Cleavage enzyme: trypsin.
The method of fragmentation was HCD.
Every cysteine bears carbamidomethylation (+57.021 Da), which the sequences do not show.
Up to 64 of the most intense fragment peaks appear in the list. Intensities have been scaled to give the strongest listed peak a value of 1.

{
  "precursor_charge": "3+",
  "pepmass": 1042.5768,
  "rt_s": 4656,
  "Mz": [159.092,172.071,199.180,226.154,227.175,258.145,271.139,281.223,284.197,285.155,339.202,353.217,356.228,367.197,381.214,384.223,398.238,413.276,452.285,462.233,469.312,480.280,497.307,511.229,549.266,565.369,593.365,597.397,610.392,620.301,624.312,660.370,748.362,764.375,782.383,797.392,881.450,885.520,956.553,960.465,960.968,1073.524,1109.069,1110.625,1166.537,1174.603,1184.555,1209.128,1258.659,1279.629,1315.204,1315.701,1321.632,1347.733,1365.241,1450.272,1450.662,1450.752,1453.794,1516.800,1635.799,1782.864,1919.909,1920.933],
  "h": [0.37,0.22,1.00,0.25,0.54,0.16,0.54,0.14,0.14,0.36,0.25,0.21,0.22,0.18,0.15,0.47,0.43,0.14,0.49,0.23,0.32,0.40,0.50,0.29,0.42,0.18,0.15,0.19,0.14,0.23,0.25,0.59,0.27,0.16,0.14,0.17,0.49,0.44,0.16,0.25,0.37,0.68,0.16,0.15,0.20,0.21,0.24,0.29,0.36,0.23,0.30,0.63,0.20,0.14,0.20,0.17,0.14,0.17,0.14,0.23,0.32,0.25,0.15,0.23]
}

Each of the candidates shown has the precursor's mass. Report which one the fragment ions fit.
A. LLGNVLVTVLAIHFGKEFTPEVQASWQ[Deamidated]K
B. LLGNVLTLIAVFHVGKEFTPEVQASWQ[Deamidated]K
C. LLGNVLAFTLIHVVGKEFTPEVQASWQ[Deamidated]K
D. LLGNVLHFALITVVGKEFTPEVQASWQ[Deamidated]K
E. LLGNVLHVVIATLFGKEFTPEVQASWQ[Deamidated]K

A; LLGNVLVTVLAIHFGKEFTPEVQASWQ[Deamidated]K. In terms of matched b and y ions, the counts are 20 for A, 16 for B, 16 for C, 16 for D and 18 for E.

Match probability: 0.99
Explained peaks: imm. W = 159.092, internal GN = 172.071, a2 = 199.180, b2 = 227.175, y2-H2O = 258.145, internal GNV = 271.139, b3 = 284.197, internal LGN = 285.155, b4-NH3 = 381.214, internal LGNV = 384.223, b4 = 398.238, internal VLVT = 413.276, y3 = 462.233, a5 = 469.312, b5-NH3 = 480.280, b5 = 497.307, y4 = 549.266, b6-NH3 = 593.365, b6 = 610.392, y5 = 620.301, y6 = 748.362, y16(2+) = 960.465, y16(2+) iso1 = 960.968, y9 = 1073.524, y19(2+) = 1109.069, y21(2+) = 1209.128, y22(2+) = 1258.659, y23(2+) = 1315.204, y23(2+) iso1 = 1315.701, y11 = 1321.632, y26(2+) = 1450.272, y14 = 1635.799, y15 = 1782.864, y16 = 1919.909